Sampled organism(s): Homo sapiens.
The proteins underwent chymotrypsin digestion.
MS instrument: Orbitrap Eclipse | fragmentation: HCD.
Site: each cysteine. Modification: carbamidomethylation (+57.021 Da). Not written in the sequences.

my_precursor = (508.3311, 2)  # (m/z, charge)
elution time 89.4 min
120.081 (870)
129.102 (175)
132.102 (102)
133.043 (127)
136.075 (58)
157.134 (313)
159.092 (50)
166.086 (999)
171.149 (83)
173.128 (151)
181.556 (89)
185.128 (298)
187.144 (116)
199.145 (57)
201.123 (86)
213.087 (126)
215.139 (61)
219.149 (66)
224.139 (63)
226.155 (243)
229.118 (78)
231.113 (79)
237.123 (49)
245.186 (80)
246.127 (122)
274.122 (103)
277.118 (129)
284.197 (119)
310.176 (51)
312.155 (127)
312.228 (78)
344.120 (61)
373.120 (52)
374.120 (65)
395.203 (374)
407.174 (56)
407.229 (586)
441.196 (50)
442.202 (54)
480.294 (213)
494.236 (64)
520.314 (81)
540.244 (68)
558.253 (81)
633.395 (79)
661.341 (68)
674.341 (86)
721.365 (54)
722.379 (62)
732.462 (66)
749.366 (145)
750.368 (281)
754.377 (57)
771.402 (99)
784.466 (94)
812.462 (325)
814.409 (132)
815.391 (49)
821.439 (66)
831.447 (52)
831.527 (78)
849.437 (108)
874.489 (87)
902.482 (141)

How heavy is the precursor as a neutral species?
Taking the proton mass 1.00728 off the m/z and then multiplying by 2 gives 1014.648 Da.

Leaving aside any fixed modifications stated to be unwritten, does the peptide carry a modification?
No reportable modification.

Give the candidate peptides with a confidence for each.
- AIVVLIPKY, very strong

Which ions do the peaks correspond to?
136.075 (immonium Y) | 157.134 (a2) | 185.128 (b2) | 284.197 (b3) | 310.176 (y2) | 407.229 (y3) | 520.314 (y4) | 633.395 (y5) | 732.462 (y6) | 831.527 (y7)